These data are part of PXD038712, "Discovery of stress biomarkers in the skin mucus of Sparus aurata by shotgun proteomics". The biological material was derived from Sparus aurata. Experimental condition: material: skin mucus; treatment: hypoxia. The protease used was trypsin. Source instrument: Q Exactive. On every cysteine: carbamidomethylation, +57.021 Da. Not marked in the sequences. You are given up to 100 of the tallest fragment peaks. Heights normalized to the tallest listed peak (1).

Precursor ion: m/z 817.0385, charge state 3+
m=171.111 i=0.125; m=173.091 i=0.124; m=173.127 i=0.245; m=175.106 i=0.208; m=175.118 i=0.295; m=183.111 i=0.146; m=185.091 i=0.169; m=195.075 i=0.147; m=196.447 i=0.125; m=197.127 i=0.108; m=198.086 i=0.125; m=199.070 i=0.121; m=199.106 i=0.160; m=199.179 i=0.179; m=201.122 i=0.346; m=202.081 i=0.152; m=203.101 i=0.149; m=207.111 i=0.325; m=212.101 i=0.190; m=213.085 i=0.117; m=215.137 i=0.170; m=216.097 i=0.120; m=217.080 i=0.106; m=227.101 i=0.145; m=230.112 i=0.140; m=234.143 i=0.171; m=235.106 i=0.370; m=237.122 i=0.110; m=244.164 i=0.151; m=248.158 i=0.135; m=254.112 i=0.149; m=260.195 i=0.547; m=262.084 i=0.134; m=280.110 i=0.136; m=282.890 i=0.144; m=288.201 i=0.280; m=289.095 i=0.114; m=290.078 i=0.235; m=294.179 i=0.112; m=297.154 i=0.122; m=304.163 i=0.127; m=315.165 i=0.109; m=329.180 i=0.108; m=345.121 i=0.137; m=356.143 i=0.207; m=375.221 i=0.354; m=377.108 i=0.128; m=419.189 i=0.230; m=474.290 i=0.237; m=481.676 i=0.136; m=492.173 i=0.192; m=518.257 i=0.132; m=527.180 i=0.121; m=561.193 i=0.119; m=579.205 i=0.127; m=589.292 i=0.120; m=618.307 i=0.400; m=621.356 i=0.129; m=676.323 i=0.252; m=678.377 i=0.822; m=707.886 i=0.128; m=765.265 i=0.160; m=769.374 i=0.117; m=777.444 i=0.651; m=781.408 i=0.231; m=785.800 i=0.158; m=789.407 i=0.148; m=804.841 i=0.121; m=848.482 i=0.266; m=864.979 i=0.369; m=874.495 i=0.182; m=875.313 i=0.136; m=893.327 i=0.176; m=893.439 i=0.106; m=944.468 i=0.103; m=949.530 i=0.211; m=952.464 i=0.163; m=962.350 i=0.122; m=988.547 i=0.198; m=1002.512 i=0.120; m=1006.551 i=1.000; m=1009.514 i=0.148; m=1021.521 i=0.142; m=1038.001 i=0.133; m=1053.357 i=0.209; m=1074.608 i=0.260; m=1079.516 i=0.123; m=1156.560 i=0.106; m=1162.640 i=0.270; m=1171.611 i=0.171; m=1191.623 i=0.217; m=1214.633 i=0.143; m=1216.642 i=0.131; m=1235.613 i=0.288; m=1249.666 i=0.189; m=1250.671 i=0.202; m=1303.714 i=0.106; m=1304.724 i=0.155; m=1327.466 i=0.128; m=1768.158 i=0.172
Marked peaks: y2 (260.195) | y3 (375.221) | y4 (474.290) | y5 (621.356) | y6 (678.377) | y7 (777.444) | y8 (848.482) | y9 (949.530) | y10 (1006.551) | y12 (1162.640) | y13 (1249.666) | b2 (203.101) | b4 (492.173) | b5 (579.205) | b7 (765.265) | b8 (893.327) | b9 (1053.357) | y10-H2O (988.547) | b2-H2O (185.091) | b3-H2O (345.121) | b5-H2O (561.193) | b8-H2O (875.313) | a2 (175.106) | GTA-H2O internal (212.101) | GTA internal (230.112) | VGF internal (304.163) | GVGT internal (315.165) | CES internal (377.108) | GFVD internal (419.189) | y13 isotope (1250.671)
First choice: TTCESGEQCFSGVGTAVGFVDIK 99%
Chemical formula: C103H161N27O38S2; Calculated mass: 2448.0937 Da; Precursor mass error: -0.0 ppm; Explained intensity: 40%; Bond coverage: 17 of 22; Protein: Lymphocyte antigen-6, epidermis (spaca4l, A0A671X4Y4); Protein positions: 39-61; Taxon: Sparus aurata; Precursor neutral mass: 2448.094 Da; Order taken from the database: C3-E4, G6-E7, G12-V13, I22-K23
Another precursor seems to contribute: SLQTQSLDTLSVLAR (2+, m/z 816.45): y1 (175.118) | b2 (201.122) | b3 (329.180) | y8 (874.495) | y10 (1074.608) | y12 (1303.714)